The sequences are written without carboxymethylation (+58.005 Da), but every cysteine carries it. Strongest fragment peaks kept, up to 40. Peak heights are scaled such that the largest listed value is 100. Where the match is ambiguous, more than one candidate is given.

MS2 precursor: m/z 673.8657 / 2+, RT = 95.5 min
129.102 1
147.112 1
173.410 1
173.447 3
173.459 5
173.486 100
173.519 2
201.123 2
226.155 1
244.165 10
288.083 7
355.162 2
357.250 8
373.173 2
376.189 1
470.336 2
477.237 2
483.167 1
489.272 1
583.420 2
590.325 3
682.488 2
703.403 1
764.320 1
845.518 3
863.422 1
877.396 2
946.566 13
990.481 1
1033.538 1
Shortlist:
1. GDDITM[Dioxidation]VLILPK | 0.90
PTMs: dioxidation on M6; Intensity explained: 32%; Backbone bonds with an ion: 9 of 11; Measured neutral mass: 1345.717 Da
Peak annotations:
129.102 → y1-H2O
147.112 → y1
226.155 → y2-H2O
244.165 → y2
288.083 → b3
357.250 → y3
376.189 → int(M[Dioxidation]VL)
470.336 → y4
477.237 → int(ITM[Dioxidation]V)
489.272 → int(M[Dioxidation]VLI)
583.420 → y5
682.488 → y6
764.320 → b7
845.518 → y7
877.396 → b8
946.566 → y8
990.481 → b9

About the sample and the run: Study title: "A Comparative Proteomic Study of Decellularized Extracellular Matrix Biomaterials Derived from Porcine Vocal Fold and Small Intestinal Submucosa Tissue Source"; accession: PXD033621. Sampled organism(s): Sus scrofa. Vocal fold dECM made by NaCl lysis, nuclease and isopropanol washes, then cryomilling. Lysates run as a single stacking gel band, reduced with DTT, alkylated with iodoacetic acid, trypsin digested. Nano-LC C18 3 h gradient, Orbitrap Fusion, HCD top speed. Conditions of this sample: material: small intestinal submucosa; treatment: decellularized (commercial). The proteins underwent trypsin digestion. MS/MS acquired on Orbitrap Fusion.